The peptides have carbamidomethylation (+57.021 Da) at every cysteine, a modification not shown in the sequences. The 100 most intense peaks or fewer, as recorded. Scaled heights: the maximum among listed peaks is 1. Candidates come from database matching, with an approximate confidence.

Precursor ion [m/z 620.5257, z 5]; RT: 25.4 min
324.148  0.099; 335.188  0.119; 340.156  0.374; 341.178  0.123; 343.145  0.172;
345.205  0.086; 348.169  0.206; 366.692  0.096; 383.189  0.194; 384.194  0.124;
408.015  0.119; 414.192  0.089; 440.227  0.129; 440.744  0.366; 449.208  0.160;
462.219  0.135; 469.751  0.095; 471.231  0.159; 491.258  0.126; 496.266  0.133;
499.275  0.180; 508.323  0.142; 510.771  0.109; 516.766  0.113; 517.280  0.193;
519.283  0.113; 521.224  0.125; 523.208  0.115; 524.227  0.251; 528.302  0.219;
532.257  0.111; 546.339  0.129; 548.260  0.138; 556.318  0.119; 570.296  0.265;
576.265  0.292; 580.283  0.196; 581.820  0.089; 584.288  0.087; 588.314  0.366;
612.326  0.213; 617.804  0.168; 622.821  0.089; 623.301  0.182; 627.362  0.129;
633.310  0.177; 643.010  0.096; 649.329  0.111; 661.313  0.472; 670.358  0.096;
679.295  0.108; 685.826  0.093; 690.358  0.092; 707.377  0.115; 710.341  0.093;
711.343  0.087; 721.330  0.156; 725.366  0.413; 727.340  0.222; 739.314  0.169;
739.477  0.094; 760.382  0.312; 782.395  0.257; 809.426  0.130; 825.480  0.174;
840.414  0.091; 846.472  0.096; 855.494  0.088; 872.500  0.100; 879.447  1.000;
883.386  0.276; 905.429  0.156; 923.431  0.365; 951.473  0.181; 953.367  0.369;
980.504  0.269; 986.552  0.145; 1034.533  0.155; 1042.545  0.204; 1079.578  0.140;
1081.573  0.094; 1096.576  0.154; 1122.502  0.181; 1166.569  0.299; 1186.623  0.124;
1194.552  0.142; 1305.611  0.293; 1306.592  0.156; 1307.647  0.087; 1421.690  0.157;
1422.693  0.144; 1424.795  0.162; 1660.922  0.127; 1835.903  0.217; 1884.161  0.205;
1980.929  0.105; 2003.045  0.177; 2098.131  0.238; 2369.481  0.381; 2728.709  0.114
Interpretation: ALSDHHVYLEGTLLKPNMVTPGHACPIK (strong)
Mods: only the fixed ones
Molecular formula: C138H220N38O39S2
Theoretical neutral mass: 3097.5841 Da
Backbone bonds with an ion: 11 of 27
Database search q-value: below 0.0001
Source protein: Fructose-bisphosphate aldolase C (ALDOC, P09972)
Neutral mass: 3097.592 Da
Annotation: int. PNM = 343.15, y7-NH3++ = 383.19, y8++ = 440.23, b8++ = 462.22, y4+ = 517.28, int. PGHAC = 523.21, y5+ = 588.31, a6+ = 633.31, b6+ = 661.31, y6+ = 725.37, b7+ = 760.38, y7+ = 782.40, y8+ = 879.45, b8-H2O+ = 905.43, b8+ = 923.43, y9+ = 980.50, y10+ = 1079.58, b12-H2O+ = 1305.61, y12-NH3+ = 1307.65, y13+ = 1421.69, y13+ isotope = 1422.69

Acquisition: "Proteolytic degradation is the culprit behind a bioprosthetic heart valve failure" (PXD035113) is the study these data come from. The sample material stems from Homo sapiens. enzyme=trypsin. Acquisition instrument: maXis.